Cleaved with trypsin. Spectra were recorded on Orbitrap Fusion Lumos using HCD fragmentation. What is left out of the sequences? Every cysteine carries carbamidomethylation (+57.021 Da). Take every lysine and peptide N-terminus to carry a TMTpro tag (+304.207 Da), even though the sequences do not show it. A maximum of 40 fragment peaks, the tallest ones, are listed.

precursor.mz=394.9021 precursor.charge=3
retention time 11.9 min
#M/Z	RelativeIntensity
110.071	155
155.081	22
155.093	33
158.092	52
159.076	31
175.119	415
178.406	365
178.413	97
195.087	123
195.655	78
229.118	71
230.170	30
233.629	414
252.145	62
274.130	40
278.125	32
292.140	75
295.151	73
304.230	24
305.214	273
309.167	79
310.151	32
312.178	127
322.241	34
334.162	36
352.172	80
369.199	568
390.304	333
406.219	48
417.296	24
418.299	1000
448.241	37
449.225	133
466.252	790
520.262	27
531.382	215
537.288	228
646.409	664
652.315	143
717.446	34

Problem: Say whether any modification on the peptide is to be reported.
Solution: The answer is no.

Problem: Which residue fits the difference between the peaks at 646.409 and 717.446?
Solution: The observed gap, 71.037, agrees with the residue mass of alanine (A), 71.037.

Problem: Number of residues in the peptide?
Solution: A total of 8 residues.

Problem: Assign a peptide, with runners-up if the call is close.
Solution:
* IIDAPGHR (confidence 99%)

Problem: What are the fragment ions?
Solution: 175.119: y1; 312.178: y2; 369.199: y3; 466.252: y4; 233.629: y4^2; 537.288: y5; 652.315: y6; 418.299: b1; 531.382: b2; 646.409: b3; 717.446: b4; 158.092: y1-NH3; 295.151: y2-NH3; 352.172: y3-NH3; 448.241: y4-H2O; 449.225: y4-NH3; 520.262: y5-NH3; 390.304: a1; 155.081: internal PG; 195.087: internal GH; 229.118: internal ID; 292.140: internal PGH; 110.071: imm H; 305.214: intact tag

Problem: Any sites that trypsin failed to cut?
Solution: None were missed.

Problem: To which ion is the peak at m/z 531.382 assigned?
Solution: At m/z 531.382 the ion is b2, which denotes the first 2 residues (II), charge 1+.

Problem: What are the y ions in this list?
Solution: y1, y2, y3, y4, y5 and y6.